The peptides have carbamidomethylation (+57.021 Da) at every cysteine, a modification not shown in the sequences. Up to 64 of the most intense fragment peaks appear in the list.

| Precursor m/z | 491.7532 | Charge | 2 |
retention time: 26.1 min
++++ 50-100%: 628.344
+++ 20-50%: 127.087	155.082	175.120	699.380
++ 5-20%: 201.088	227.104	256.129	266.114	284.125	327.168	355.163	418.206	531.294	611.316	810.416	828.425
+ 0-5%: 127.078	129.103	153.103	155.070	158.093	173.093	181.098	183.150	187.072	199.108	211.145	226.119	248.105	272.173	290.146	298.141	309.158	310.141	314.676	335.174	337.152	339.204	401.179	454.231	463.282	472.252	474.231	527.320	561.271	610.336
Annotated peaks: y1 at 175.120, y2 at 290.146, y3 at 418.206, y4 at 531.294, y5 at 628.344, y5++ at 314.676, y6 at 699.380, y7 at 828.425, b2 at 155.082, b3 at 284.125, b4 at 355.163, y1-NH3 at 158.093, y3-NH3 at 401.179, y5-H2O at 610.336, y5-NH3 at 611.316, y7-H2O at 810.416, b3-H2O at 266.114, b4-H2O at 337.152, a2 at 127.087, a3 at 256.129, a4 at 327.168, EA-CO internal at 173.093, PL-CO internal at 183.150, PE-CO internal at 199.108, EA internal at 201.088, PL internal at 211.145, PE internal at 227.104, PEA internal at 298.141, PLQ internal at 339.204, PLQD internal at 454.231
Best candidate: GPEAPLQDR [0.99]
Modifications: none; Elemental formula: C41H67N13O15; Theoretical neutral mass: 981.4880 Da; Error: +4.0 ppm; Share of listed intensity explained: 92%; Protein match: Archaemetzincin-1 (AMZ1, Q400G9); Measured neutral mass: 981.492 Da

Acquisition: The sample originates from Homo sapiens. Tandem mass spectra were obtained by HCD.